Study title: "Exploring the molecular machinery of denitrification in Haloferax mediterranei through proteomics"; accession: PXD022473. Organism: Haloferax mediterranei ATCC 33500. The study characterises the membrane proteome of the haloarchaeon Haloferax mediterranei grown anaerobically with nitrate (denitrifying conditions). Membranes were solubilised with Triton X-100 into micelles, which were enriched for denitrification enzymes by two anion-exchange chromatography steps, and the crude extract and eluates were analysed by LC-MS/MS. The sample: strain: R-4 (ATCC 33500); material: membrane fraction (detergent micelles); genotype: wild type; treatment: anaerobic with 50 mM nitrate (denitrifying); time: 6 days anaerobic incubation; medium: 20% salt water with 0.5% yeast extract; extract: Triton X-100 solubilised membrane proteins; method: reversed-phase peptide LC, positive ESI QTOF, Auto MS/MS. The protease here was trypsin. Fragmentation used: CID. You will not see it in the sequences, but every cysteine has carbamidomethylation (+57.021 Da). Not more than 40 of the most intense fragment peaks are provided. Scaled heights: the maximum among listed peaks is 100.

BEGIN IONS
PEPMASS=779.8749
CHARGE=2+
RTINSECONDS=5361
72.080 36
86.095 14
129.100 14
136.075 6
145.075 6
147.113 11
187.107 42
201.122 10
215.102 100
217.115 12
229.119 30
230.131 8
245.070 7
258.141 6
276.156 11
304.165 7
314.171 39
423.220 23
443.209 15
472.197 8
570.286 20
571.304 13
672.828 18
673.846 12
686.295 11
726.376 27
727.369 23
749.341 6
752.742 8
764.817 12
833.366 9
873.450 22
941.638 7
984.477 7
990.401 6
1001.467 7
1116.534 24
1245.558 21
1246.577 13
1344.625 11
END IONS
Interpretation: DVVEDQFGVFFEK, 99%
Mods: none | Elemental formula: C73H103N15O23 | Calculated mass: 1557.7351 Da | Error: +0.1 ppm | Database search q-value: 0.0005 | From protein: Photosynthetic protein synthase I (HFX_1248, I3R401) | Position in protein: 161-173 | Order not shown by the fragments: D1-V2, D5-Q6, G8-V9
Fragment annotation:
y1: 147.113
y2: 276.156
y3: 423.220
y4: 570.286
y6: 726.376
y7: 873.450
y9: 1116.534
y10: 1245.558
y11: 1344.625
y11++: 672.828
b2: 215.102
b3: 314.171
b4: 443.209
b6: 686.295
b7: 833.366
y1-H2O: 129.100
y2-H2O: 258.141
y8-NH3: 984.477
a2: 187.107
int. VE-CO: 201.122
int. VE: 229.119
int. FGV: 304.165
imm. V: 72.080